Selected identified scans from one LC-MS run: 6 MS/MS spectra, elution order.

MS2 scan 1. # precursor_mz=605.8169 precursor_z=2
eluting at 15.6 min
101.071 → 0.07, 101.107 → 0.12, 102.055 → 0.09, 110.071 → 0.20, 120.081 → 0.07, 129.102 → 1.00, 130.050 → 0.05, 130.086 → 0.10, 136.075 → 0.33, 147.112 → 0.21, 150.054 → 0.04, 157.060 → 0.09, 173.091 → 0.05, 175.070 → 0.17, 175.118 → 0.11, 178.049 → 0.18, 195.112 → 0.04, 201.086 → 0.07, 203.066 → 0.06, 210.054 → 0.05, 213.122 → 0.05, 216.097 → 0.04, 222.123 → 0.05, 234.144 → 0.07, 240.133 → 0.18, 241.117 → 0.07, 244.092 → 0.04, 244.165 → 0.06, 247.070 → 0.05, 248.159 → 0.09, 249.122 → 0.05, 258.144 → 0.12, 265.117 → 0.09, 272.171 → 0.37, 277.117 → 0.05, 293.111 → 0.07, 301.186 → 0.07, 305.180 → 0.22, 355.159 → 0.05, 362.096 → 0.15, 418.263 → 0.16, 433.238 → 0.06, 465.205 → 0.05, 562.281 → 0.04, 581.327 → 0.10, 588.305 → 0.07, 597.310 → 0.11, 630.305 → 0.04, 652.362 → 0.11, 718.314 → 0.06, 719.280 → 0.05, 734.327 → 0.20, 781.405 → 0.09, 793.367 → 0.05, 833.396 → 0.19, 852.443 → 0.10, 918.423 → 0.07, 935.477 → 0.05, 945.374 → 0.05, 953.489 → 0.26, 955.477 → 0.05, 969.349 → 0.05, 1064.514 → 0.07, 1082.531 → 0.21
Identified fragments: 147.112 is y1; 248.159 is y2; 305.180 is y3; 418.263 is y4; 581.327 is y5; 652.362 is y6; 781.405 is y7; 852.443 is y8; 953.489 is y9; 1082.531 is y10; 258.144 is b2; 630.305 is b6; 793.367 is b7; 1064.514 is b10; 129.102 is y1-H2O; 130.086 is y1-NH3; 935.477 is y9-H2O; 240.133 is b2-H2O; 241.117 is b2-NH3; 101.107 is a1; 102.055 is immonium E; 136.075 is immonium Y
Possible peptides:
1) KETAEAYLGTK: 99%

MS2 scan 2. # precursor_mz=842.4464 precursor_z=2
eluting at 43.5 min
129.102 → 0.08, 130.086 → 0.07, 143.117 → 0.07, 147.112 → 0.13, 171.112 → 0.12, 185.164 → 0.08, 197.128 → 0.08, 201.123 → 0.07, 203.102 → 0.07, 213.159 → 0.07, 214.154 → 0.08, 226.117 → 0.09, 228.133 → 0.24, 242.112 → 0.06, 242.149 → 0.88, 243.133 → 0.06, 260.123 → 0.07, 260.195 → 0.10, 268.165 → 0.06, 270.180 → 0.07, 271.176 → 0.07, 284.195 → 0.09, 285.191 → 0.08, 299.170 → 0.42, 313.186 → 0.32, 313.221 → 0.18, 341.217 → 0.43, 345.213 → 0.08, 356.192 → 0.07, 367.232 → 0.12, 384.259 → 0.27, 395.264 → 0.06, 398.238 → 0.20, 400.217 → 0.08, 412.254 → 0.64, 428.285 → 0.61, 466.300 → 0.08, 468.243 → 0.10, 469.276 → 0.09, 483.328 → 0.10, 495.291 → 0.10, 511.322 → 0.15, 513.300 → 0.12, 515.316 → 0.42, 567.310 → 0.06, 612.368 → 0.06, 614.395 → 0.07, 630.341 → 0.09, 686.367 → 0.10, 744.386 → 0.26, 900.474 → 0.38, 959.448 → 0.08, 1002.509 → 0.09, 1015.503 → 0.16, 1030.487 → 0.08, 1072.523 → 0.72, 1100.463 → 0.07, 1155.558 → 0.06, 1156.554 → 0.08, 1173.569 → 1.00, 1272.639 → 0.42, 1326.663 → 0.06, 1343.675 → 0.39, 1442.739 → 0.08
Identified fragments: 147.112 is y1; 260.195 is y2; 428.285 is y4; 515.316 is y5; 630.341 is y6; 744.386 is y7; 900.474 is y9; 1015.503 is y10; 1072.523 is y11; 1173.569 is y12; 1272.639 is y13; 1343.675 is y14; 1442.739 is y15; 242.149 is b3; 341.217 is b4; 412.254 is b5; 511.322 is b6; 612.368 is b7; 129.102 is y1-H2O; 130.086 is y1-NH3; 313.221 is y3-H2O; 1155.558 is y12-H2O; 214.154 is a3; 384.259 is a5; 483.328 is a6; 143.117 is int VA-CO; 171.112 is int VA; 185.164 is int IV-CO; 201.123 is int VT; 213.159 is int IV; 270.180 is int VAV; 284.195 is int AIV; 1156.554 is y12-H2O isotope
Possible peptides:
1) GAIVAVTGDGVNDSPALK: 99%

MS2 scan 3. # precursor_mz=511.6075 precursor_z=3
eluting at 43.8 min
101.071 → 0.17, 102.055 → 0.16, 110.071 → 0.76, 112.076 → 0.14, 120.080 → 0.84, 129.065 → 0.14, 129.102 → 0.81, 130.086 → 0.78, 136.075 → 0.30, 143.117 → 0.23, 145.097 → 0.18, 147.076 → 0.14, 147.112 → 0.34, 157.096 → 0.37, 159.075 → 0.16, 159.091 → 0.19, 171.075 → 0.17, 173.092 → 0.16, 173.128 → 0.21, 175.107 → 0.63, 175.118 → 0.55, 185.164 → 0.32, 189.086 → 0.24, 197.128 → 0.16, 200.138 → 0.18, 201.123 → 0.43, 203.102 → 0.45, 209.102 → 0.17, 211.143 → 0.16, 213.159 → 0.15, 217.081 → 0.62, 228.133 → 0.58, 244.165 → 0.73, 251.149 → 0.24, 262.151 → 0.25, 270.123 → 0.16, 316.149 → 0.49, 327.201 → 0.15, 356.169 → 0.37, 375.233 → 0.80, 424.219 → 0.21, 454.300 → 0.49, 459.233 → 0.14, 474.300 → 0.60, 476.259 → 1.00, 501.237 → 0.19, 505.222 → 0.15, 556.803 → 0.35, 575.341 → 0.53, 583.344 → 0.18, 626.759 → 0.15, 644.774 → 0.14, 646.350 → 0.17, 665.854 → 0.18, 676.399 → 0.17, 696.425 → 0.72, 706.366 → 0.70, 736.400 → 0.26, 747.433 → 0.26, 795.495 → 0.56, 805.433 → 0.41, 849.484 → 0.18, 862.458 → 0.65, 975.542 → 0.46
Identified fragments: 175.118 is y1; 262.151 is y2; 375.233 is y3; 474.300 is y4; 676.399 is y6; 747.433 is y7; 862.458 is y8; 975.542 is y9; 556.803 is y10++; 665.854 is y12++; 203.102 is b2; 175.107 is a2; 356.169 is int FAH; 110.071 is immonium H; 120.080 is immonium F
Possible peptides:
1) TTFAHLDATTVLSR: 99%

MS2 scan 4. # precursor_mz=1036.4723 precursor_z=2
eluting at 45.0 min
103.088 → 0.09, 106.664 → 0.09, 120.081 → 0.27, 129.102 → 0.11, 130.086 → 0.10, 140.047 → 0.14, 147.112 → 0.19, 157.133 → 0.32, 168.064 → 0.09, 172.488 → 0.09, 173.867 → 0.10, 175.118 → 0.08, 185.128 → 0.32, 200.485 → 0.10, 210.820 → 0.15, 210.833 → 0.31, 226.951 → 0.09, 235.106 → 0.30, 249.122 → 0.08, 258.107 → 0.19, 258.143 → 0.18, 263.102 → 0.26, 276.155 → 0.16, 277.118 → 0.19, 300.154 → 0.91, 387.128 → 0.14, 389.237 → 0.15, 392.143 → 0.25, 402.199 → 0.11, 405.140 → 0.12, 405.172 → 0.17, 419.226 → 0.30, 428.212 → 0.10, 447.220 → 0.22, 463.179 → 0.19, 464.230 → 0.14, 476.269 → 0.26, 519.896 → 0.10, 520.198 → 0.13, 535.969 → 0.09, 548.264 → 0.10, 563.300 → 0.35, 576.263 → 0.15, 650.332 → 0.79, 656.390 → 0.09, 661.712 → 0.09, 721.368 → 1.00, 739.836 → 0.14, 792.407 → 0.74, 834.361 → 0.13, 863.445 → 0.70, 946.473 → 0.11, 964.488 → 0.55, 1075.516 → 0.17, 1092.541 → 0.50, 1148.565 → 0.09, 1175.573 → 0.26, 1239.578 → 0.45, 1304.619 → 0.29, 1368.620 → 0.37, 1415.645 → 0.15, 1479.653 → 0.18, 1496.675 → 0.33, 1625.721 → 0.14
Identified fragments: 147.112 is y1; 276.155 is y2; 389.237 is y3; 476.269 is y4; 563.300 is y5; 650.332 is y6; 721.368 is y7; 792.407 is y8; 863.445 is y9; 964.488 is y10; 1092.541 is y11; 1239.578 is y12; 1368.620 is y13; 1496.675 is y14; 1625.721 is y15; 185.128 is b2; 300.154 is b3; 447.220 is b4; 576.263 is b5; 129.102 is y1-H2O; 130.086 is y1-NH3; 258.143 is y2-H2O; 946.473 is y10-H2O; 1075.516 is y11-NH3; 1304.619 is y13-CH4SO; 1479.653 is y14-NH3; 739.836 is y14-H2O++; 157.133 is a2; 419.226 is a4; 548.264 is a5; 235.106 is int DF-CO; 249.122 is int FE-CO; 258.107 is int EQ; 263.102 is int DF; 277.118 is int FE; 387.128 is int QEM(ox)-H2O; 392.143 is int DFE; 405.140 is int QEM(ox); 405.172 is int FEQ; 520.198 is int DFEQ; 120.081 is immonium F
Possible peptides:
1) ALDFEQEM(ox)QTAAASSSLEK: 90%

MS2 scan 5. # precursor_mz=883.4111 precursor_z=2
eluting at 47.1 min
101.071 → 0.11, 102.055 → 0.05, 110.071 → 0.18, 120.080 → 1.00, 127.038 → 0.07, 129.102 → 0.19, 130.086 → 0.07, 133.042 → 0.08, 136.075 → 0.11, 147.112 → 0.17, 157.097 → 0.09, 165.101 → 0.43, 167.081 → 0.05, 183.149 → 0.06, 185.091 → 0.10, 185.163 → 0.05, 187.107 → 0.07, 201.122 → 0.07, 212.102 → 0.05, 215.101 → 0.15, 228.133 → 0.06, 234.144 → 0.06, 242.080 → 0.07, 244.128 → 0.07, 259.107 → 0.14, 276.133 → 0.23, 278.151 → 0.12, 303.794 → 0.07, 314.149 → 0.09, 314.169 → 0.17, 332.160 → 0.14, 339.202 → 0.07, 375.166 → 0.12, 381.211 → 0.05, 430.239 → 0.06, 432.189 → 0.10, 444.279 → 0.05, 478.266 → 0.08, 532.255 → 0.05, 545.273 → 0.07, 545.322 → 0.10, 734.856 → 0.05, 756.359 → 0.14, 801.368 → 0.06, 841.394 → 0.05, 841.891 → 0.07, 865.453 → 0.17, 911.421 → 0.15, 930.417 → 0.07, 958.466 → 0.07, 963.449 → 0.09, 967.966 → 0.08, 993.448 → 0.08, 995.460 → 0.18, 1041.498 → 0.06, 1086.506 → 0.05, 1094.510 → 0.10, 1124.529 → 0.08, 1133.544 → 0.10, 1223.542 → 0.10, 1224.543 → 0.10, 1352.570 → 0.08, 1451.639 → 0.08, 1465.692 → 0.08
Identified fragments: 147.112 is y1; 993.448 is y8; 1094.510 is y9; 1223.542 is y10; 1352.570 is y11; 1451.639 is y12; 215.101 is b2; 314.169 is b3; 129.102 is y1-H2O; 130.086 is y1-NH3; 244.128 is y2-H2O; 187.107 is a2; 102.055 is immonium E; 1224.543 is y10 isotope
Possible peptides:
1) DVVVEETMEDIDKDK at M+1: 99%

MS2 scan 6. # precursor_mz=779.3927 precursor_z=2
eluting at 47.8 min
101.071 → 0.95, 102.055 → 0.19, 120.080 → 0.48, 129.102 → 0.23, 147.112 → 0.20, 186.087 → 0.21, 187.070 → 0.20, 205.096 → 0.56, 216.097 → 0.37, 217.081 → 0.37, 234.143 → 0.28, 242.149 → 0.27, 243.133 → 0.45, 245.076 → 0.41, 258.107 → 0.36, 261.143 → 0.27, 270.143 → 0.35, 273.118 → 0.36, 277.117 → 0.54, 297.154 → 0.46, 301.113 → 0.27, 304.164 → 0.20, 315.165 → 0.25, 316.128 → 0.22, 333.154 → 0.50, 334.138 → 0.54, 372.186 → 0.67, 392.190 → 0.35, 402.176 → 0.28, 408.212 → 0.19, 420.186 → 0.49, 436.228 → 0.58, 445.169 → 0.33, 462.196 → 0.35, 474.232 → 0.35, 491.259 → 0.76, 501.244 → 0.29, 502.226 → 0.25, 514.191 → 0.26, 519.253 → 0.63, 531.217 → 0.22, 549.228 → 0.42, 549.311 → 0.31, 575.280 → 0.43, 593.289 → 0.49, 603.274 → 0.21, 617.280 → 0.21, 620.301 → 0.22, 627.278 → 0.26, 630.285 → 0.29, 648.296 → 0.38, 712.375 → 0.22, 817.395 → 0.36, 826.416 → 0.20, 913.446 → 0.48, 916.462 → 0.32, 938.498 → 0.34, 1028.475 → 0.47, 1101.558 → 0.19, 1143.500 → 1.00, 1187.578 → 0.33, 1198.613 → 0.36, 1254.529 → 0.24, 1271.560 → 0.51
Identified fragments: 617.280 is y5; 817.395 is y7; 916.462 is y8; 1187.578 is y11; 187.070 is b2; 258.107 is b3; 101.071 is immonium Q
Possible peptides:
1) DAALGDVVTVGQC(cam)RP: 90%

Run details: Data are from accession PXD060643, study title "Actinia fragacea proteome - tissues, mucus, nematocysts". This one is from Actinia fragacea. Experimental condition: extract: SDT buffer protein extract, trypsin digest. The proteins had been digested by trypsin. Acquisition instrument: Q Exactive HF.